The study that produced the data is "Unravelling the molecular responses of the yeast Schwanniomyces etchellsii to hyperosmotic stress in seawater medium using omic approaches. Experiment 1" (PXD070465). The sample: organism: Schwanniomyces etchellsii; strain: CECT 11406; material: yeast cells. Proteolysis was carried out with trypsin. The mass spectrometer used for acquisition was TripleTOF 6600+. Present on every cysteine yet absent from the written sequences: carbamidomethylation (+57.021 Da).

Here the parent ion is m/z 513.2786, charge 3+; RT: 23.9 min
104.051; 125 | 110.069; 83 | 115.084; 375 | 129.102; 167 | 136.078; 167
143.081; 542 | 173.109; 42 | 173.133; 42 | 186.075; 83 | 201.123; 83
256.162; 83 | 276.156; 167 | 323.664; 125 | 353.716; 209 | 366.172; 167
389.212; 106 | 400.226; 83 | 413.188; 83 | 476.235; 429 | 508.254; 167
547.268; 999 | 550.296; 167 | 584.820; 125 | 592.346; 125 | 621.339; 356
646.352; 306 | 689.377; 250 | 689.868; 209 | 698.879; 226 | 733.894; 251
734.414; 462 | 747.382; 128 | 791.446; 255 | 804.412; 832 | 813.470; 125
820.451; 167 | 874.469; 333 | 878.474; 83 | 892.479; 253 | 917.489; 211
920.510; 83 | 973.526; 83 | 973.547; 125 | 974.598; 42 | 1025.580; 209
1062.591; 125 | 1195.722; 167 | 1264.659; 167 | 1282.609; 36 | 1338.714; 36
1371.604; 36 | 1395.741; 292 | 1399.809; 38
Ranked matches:
#1 AALDHLIGTVAAEEK, almost certain
Mods: none | Theoretical neutral mass: 1536.8148 Da | Explained intensity: 72% | Bonds covered: 11 of 14 | Observed mass: 1536.814 Da | Residues whose order the peaks leave open: D4-H5, A12-E13, E14-K15
Ions assigned: 276.156 is y2 | 476.235 is y4 | 547.268 is y5 | 646.352 is y6 | 747.382 is y7 | 804.412 is y8 | 917.489 is y9 | 1395.741 is y13 | 733.894 is y14(2+) | 143.081 is b2 | 256.162 is b3 | 508.254 is b5 | 621.339 is b6 | 734.414 is b7 | 791.446 is b8 | 892.479 is b9 | 1062.591 is b11 | 129.102 is y1-18 | 1264.659 is y12-18 | 689.377 is y13-18(2+) | 689.868 is y13-17(2+) | 874.469 is b9-18 | 973.547 is b10-18 | 115.084 is a2 | 201.123 is int(TV) | 110.069 is imm(H)